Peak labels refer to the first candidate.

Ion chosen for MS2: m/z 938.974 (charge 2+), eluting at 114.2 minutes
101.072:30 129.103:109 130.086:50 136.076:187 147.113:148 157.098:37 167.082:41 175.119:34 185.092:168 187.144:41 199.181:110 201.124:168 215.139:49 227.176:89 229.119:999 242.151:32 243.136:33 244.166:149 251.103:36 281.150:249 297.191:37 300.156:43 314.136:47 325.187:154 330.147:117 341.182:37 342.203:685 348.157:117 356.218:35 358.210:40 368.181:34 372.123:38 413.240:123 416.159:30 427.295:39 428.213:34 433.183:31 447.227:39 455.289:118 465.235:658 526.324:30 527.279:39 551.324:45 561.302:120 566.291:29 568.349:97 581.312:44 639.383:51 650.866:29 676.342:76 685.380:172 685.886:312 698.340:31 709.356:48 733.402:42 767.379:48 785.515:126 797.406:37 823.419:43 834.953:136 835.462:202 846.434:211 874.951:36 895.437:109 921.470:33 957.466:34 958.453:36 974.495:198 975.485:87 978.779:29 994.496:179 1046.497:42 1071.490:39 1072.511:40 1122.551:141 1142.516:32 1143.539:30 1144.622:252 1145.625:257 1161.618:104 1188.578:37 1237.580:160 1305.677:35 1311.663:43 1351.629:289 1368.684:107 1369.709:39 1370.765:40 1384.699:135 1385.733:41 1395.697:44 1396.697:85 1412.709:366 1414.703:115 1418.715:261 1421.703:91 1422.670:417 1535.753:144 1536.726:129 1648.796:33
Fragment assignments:
y2+	281.150
y3+	368.181
y4+	465.235
y5+	566.291
y7+	823.419
y9+	994.496
y10+	1122.551
y11+	1237.580
y12+	1351.629
y13+	1422.670
y14+	1535.753
b2+	229.119
b3+	342.203
b4+	455.289
b5+	526.324
b12+	1311.663
b13+	1412.709
y4-H2O+	447.227
b13-NH3+	1395.697
b13-NH3++	698.340
a2+	201.124
a4+	427.295
internal PS-CO	157.098
internal PS-H2O	167.082
internal PS	185.092
internal IL-CO	199.181
internal EI-CO	215.139
internal IL	227.176
internal EI	243.136
internal SY	251.103
internal TTP	300.156
internal PSY-H2O	330.147
internal PSY	348.157
internal EIL	356.218
imm(Q)	101.072
imm(Y)	136.076
Suggested sequence: VEILANDQGNRTTPSYV, probability 50%; alternatively VEIIANDQGNRTTPSYV, probability 50%
The I/L forms fit the peaks equally well.
Precursor neutral mass: 1875.933 Da

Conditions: The material is from Homo sapiens. Sample conditions: method: Q Exactive, LC-MS/MS. Ions fragmented via HCD.